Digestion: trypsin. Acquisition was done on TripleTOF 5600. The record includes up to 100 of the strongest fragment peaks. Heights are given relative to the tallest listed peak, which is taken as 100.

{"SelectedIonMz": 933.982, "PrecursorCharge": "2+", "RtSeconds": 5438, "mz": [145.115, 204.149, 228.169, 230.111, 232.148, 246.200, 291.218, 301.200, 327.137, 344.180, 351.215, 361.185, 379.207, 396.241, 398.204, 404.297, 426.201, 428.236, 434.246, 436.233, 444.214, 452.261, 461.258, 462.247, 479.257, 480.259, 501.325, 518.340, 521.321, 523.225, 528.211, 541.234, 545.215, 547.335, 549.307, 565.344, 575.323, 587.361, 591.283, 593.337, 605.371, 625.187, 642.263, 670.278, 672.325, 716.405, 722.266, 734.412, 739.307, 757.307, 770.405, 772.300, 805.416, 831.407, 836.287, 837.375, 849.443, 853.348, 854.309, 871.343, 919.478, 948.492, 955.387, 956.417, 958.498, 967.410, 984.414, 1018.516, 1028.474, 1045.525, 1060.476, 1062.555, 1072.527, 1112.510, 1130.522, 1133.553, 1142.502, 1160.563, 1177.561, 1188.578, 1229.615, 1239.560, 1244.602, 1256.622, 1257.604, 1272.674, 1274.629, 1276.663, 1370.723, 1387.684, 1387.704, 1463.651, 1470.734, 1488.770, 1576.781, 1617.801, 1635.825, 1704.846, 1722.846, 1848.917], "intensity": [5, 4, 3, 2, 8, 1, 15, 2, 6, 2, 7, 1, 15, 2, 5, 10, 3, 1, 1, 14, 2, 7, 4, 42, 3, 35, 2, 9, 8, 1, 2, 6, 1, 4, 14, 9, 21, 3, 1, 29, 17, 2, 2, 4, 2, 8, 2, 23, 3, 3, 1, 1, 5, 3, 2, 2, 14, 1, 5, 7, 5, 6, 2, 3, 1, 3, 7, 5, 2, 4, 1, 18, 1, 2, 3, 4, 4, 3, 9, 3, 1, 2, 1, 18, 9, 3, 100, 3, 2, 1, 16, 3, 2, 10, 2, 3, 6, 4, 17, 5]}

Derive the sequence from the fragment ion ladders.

With m/z 933.982 and charge 2+, the precursor has a neutral mass of 1865.949 Da.

y ladder, starting at 19.018 for water plus a proton, read from the C-terminus:
y1 291.218: +272.200 = K(+144.10)
y2 404.297: +113.079 = L/I
y3 518.340: +114.043 = N
y4 605.371: +87.031 = S
y5 734.412: +129.041 = E
y6 849.443: +115.031 = D
y7 948.492: +99.049 = V
y8 1062.555: +114.063 = N
y10 1274.629: +212.074 = possibly D + P (order not shown)
y11 1387.704: +113.075 = L/I
y12 1488.770: +101.066 = T
y13 1635.825: +147.055 = F
Subtract the last y ion from the whole peptide (MH+): 231.13 = S with the terminal +144.10

Reading the b ions from the N-terminus, with a proton (1.007) as the start:
b2 379.207: +378.200 = possibly A + Y, or F + S, or H + P, after taking off the terminal +144.10 (order not shown)
b3 480.259: +101.052 = T
b4 593.337: +113.078 = L/I
b6 805.416: +212.079 = possibly D + P (order not shown)
b7 919.478: +114.062 = N
b(n) 1576.781: +657.303 = residues not identified by this step
The last b ion falls 272.17 short of MH+ minus water, which corresponds to K(+144.10)

Together the steps give [iTRAQ4plex]-SFTL[212.079]NVDESNLK[iTRAQ4plex], with each open stretch written as its mass. Any L could be I.

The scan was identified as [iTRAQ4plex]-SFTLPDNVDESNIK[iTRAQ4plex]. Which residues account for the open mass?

212.079: PD, 212.080 by calculation
Whole peptide: calculated 1865.961 Da, measured 1865.949.

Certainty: confident
Peaks accounted for: a1 at 204.15 | y1 at 291.22 | a2 at 351.22 | b2 at 379.21 | y2 at 404.30 | a3 at 452.26 | b3-H2O at 462.25 | b3 at 480.26 | y3-NH3 at 501.33 | y3 at 518.34 | a4 at 565.34 | b4-H2O at 575.32 | y4-H2O at 587.36 | b4 at 593.34 | y4 at 605.37 | y5-H2O at 716.41 | y5 at 734.41 | b6 at 805.42 | y6 at 849.44 | b7 at 919.48 | y7 at 948.49 | b8 at 1018.52 | y8-NH3 at 1045.53 | y8 at 1062.56 | b9 at 1133.55 | y9-NH3 at 1160.56 | y9 at 1177.56 | b10-H2O at 1244.60 | y10-H2O at 1256.62 | y10-NH3 at 1257.60 | y10 at 1274.63 | y11 at 1387.70 | b12 at 1463.65 | y12-H2O at 1470.73 | y12 at 1488.77 | b13 at 1576.78 | y13-H2O at 1617.80 | y13 at 1635.83